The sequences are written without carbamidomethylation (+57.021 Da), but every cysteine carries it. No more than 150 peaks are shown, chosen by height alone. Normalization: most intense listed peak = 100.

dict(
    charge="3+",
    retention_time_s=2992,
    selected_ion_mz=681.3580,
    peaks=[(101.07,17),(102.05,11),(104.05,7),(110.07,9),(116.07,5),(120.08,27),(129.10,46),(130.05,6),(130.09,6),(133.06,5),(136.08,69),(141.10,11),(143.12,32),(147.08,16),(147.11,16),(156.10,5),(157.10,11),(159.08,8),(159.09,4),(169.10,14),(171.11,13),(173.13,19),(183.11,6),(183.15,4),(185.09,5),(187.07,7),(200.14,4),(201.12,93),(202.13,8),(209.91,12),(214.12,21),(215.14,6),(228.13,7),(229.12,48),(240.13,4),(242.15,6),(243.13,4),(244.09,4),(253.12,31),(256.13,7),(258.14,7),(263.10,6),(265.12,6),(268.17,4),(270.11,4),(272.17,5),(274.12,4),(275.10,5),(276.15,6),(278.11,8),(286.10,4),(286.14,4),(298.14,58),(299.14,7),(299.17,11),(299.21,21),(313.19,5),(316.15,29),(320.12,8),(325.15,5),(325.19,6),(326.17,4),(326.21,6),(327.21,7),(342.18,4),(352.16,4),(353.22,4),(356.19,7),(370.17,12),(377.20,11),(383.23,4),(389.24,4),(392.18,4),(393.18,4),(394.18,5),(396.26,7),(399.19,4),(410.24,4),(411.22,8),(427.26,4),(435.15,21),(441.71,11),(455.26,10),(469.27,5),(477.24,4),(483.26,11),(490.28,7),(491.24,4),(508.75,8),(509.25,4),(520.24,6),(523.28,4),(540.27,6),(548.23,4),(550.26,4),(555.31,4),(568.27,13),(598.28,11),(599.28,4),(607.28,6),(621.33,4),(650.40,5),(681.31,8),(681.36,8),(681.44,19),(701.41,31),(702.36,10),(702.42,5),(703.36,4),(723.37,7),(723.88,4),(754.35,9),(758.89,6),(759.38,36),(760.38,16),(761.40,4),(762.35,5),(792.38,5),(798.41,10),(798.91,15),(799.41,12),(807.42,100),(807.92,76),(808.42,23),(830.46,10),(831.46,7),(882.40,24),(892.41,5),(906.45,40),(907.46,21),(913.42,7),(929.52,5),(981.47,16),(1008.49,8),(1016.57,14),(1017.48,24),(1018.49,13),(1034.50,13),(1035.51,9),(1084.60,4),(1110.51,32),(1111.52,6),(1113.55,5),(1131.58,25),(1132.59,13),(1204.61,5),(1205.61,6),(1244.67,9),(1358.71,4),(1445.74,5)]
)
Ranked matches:
#1 DISIPASNIDSVEPSKLEK 99%
Mods: none
Molecular formula: C88H148N22O33
Monoisotopic mass: 2041.0579 Da
Explained intensity: 43%
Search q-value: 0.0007
Source protein: Transcription elongation factor SPT5 (LOC116293824, A0A6P8HWX2)
Observed mass: 2041.052 Da
Stretches of unproven order: D1-I2, P14-K16
Annotated peaks: 102.05: E immonium, 129.10: y1-18, 130.09: y1-17, 147.11: y1, 201.12: a2, 202.13: a2 isotope, 229.12: b2, 256.13: PAS internal, 258.14: y2-18, 276.15: y2, 298.14: b3-18, 299.14: b3-18 isotope, 313.19: PSK internal, 316.15: b3, 326.17: VEP internal, 370.17: PASN internal, 389.24: y3, 411.22: b4-18, 483.26: PASNI internal, 555.31: PSKLE internal, 598.28: PASNID internal, 599.28: PASNID internal isotope, 681.36: precursor^3, 701.41: y6, 702.42: y6 isotope, 723.37: y13^2, 723.88: y13^2 isotope, 758.89: y14^2, 798.41: y15-18^2, 798.91: y15-17^2, 799.41: y15-17^2 isotope, 807.42: y15^2, 807.92: y15^2 isotope, 808.42: y15^2 2nd isotope, 830.46: y7, 831.46: y7 isotope, 929.52: y8, 1008.49: b10-18, 1016.57: y9, 1131.58: y10, 1132.59: y10 isotope, 1244.67: y11, 1358.71: y12, 1445.74: y13

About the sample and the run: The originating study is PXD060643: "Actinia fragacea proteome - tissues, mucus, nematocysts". The sample is from Actinia fragacea. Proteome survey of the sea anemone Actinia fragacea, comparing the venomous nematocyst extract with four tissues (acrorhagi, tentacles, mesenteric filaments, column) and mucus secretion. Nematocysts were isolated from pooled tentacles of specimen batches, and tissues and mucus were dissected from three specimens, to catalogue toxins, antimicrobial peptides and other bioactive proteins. The sample: extract: SDT buffer protein extract, trypsin digest. The enzyme used for digestion was trypsin. Mass spectrometer: Q Exactive HF. Fragmentation method: HCD.